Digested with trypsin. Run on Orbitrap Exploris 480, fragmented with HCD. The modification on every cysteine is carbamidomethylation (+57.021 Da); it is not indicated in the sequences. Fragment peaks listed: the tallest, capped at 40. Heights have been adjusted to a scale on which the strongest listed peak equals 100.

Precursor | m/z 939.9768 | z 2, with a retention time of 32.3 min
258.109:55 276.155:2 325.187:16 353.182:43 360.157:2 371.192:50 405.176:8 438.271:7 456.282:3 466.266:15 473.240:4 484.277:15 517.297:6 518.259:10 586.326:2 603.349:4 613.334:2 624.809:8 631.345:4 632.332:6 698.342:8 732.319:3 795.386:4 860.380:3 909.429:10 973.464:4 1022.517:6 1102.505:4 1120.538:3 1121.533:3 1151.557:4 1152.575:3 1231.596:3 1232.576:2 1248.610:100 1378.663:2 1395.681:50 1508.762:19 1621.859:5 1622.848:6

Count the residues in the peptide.
It has 15 residues.

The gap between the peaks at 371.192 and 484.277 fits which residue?
The residue mass of leucine or isoleucine (L/I) is 113.084, which matches the gap of 113.085.

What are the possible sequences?
EQIIFPEINYDQIEK 99%

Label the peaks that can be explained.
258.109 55 b2
276.155 2 y2
325.187 16 ?
353.182 43 b3-H2O
360.157 2 ?
371.192 50 b3
405.176 8 ?
438.271 7 ?
456.282 3 a4
466.266 15 b4-H2O
473.240 4 ?
484.277 15 b4
517.297 6 y4
518.259 10 ?
586.326 2 ?
603.349 4 a5
613.334 2 b5-H2O
624.809 8 y10++
631.345 4 b5
632.332 6 ?
698.342 8 y11++
732.319 3 internal PEINYD
795.386 4 y6
860.380 3 ?
909.429 10 y7
973.464 4 ?
1022.517 6 y8
1102.505 4 ?
1120.538 3 ?
1121.533 3 ?
1151.557 4 y9
1152.575 3 ?
1231.596 3 ?
1232.576 2 ?
1248.610 100 y10
1378.663 2 y11-NH3
1395.681 50 y11
1508.762 19 y12
1621.859 5 y13
1622.848 6 ?

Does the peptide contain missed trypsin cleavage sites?
No.

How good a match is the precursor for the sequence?
The calculated m/z comes out at 939.9778, for an error of -1.1 ppm.

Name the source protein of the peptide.
Large ribosomal subunit protein uL5 (rplE, Q1D763), residues 129 to 143.

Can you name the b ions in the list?
b2, b3, b4 and b5.